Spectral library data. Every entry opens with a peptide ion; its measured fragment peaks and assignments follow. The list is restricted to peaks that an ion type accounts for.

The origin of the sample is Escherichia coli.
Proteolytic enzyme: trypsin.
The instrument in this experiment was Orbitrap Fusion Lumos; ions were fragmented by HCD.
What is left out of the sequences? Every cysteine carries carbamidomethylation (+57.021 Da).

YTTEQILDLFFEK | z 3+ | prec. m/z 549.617
#1 (201.124,64) "int(LD-CO)"
#2 (203.103,14) "int(TT)"
#3 (229.119,107) "int(LD)"
#4 (231.098,36) "int(TE)"
#5 (237.124,41) "a2+"
#6 (258.109,20) "int(EQ)"
#7 (258.146,46) "y2-H2O+"
#8 (265.119,51) "b2+"
#9 (267.150,17) "int(FF-CO)"
#10 (276.157,65) "y2+"
#11 (277.119,20) "int(FE)"
#12 (285.651,15) "y4++"
#13 (295.145,20) "int(FF)"
#14 (341.147,18) "int(TEQ-H2O)"
#15 (342.193,19) "y5++"
#16 (342.204,35) "int(ILD)"
#17 (348.157,47) "b3-H2O+"
#18 (359.158,81) "int(TEQ)"
#19 (376.188,54) "int(DLF)"
#20 (399.707,20) "y6++"
#21 (423.226,168) "y3+"
#22 (424.188,20) "int(FFE)"
#23 (456.250,104) "y7++"
#24 (460.206,28) "int(TTEQ)"
#25 (472.243,21) "int(TEQI)"
#26 (477.200,34) "b4-H2O+"
#27 (495.211,54) "b4+"
#28 (512.792,22) "y8++"
#29 (570.295,354) "y4+"
#30 (595.275,17) "a5+"
#31 (605.259,75) "b5-H2O+"
#32 (606.243,16) "b5-NH3+"
#33 (623.270,388) "b5+"
#34 (683.379,235) "y5+"
#35 (708.359,41) "a6+"
#36 (718.344,102) "b6-H2O+"
#37 (719.325,20) "b6-NH3+"
#38 (736.354,426) "b6+"
#39 (780.396,33) "y6-H2O+"
#40 (798.406,1000) "y6+"
#41 (849.439,20) "b7+"
#42 (893.480,24) "y7-H2O+"
#43 (911.491,466) "y7+"
#44 (964.466,110) "b8+"
#45 (1024.575,51) "y8+"
#46 (1077.550,25) "b9+"
Estimated confidence: 99%